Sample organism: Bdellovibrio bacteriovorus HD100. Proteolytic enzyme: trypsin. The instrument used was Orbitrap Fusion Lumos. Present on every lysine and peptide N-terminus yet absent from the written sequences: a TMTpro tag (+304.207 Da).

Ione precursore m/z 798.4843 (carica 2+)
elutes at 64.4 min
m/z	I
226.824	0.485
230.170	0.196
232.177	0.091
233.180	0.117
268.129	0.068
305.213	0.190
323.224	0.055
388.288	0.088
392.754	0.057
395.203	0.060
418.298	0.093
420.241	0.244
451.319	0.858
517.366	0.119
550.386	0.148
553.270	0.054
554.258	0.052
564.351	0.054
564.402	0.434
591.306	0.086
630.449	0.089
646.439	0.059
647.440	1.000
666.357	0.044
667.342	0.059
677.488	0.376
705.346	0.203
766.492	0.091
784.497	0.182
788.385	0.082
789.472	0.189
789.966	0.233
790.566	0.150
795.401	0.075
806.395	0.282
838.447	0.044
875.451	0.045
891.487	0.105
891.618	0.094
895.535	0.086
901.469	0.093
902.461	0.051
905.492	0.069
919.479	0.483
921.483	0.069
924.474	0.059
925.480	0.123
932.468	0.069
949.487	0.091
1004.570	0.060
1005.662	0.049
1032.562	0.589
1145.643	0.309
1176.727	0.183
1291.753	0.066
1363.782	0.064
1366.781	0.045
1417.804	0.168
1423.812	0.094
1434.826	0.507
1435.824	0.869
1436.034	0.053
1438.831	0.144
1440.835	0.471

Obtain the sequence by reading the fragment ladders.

The neutral mass calculated from the precursor m/z 798.4843 and charge 2+ is 1594.954 Da.

y series, read from the C-terminus, starting from water plus a proton (19.018):
y1 451.319: +432.301 = K(+304.21)
y2 564.402: +113.083 = L/I
y3 677.488: +113.086 = L/I
y4 790.566: +113.078 = L/I
y5 891.618: +101.052 = T
y6 1005.662: +114.044 = N
y8 1176.727: +171.065 = possibly G + N
Step from the final y ion to the whole peptide (MH+): 419.23 = D with the terminal +304.21

b ions: N-terminus first, starting mass one proton (1.007):
b1 420.241: +419.234 = D with the terminal +304.21
b3 591.306: +171.065 = possibly G + N
b4 705.346: +114.040 = N
b5 806.395: +101.049 = T
b6 919.479: +113.084 = L/I
b7 1032.562: +113.083 = L/I
b8 1145.643: +113.081 = L/I
Between the last b ion and the whole peptide (MH+ - H2O): 432.31 = K(+304.21)

Putting the steps together: D[171.065]NTLLLK. This is not a full sequence. Leu and Ile weigh the same, so both are written L.

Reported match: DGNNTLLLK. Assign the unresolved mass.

The gap of 171.065 is GN, calculated 171.064.
Calculated mass 1594.954 Da; observed 1594.954 Da.

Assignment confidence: confident
Peak assignments:
- y_1, 451.319
- y_2, 564.402
- y_3, 677.488
- y_4, 790.566
- y_5, 891.618
- y_6, 1005.662
- y_8, 1176.727
- b_1, 420.241
- b_3, 591.306
- b_4, 705.346
- b_5, 806.395
- b_6, 919.479
- b_7, 1032.562
- b_8, 1145.643
- b_5-H2O, 788.385
- b_6-H2O, 901.469
- a_6, 891.487
- a_7, 1004.570
- prec-H2O++, 789.472
- prec-NH3++, 789.966
- intact tag, 305.213